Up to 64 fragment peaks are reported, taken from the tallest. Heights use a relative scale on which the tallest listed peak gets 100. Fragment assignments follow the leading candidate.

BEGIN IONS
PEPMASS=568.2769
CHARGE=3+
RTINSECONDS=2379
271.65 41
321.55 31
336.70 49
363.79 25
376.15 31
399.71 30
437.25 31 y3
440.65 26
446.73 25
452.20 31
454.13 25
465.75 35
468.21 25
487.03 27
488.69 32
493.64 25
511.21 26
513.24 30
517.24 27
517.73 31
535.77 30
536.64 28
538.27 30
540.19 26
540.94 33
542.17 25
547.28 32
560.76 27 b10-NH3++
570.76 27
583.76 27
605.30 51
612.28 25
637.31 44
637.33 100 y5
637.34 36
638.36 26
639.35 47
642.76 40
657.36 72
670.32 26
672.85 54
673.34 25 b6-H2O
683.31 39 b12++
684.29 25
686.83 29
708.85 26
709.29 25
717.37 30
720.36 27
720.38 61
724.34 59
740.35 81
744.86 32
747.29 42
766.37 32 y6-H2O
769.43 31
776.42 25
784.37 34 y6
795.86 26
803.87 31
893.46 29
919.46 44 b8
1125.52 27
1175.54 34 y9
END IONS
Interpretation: SQSKPYDIM[Oxidation]AEVYR - fairly confident, 90%
Formula: C74H115N19O25S
Precursor error: +3.3 ppm
Share of listed intensity explained: 16%
Bonds covered: 5 of 13
From protein: 5'-AMP-activated protein kinase catalytic subunit alpha-2 (PRKAA2, P54646)
Location: 408-421
Organism: Homo sapiens
Observed mass: 1701.809 Da

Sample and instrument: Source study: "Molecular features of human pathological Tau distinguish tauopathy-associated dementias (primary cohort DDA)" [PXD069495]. Sample origin: Homo sapiens. Sample conditions: material: cerebral cortex; clinical group: chronic traumatic encephalopathy; extract: sarkosyl-insoluble fraction. The peptides result from digestion with trypsin. The mass spectrometer was timsTOF Pro.